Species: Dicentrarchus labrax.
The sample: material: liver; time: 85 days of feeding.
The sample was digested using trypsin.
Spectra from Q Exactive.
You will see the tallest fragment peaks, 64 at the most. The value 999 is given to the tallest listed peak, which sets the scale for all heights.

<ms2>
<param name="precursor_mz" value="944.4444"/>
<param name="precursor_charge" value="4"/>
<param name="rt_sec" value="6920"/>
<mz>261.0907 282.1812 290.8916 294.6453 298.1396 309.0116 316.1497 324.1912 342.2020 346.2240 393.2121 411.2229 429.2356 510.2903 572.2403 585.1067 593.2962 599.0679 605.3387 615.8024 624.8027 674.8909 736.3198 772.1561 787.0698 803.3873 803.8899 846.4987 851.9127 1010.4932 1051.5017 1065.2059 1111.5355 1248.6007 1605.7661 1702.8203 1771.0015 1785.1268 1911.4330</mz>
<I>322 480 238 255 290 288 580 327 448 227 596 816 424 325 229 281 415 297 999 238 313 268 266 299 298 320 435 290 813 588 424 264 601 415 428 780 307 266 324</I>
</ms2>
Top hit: EVLSVEMTSTNVEWLHGC(cam)PPPYHTFEEPAYVR
Estimated confidence: probable, 90%
Competing matches: nothing close
PTMs: carbamidomethylation on C18
Bond coverage: 8 of 31
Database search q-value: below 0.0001
Source protein: Cytochrome c oxidase subunit 1 (COX1, A0A0A7BWM0)
Residues: 481-512
Protein's organism: Dicentrarchus labrax
Observed mass: 3773.748 Da
Peak labels:
m/z 605.3387: y(5)+
m/z 1010.4932: y(8)+
m/z 1111.5355: y(9)+
m/z 1248.6007: y(10)+
m/z 624.8027: y(10)++
m/z 803.3873: y(13)++
m/z 1702.8203: y(14)+
m/z 851.9127: y(14)++
m/z 342.2020: b(3)+
m/z 429.2356: b(4)+
m/z 615.8024: y(10)-H2O++
m/z 324.1912: b(3)-H2O+
m/z 411.2229: b(4)-H2O+
m/z 510.2903: b(5)-H2O+
m/z 261.0907: int. EM
m/z 298.1396: int. EPA
m/z 316.1497: int. SVE
m/z 803.8899: y(13)++ iso1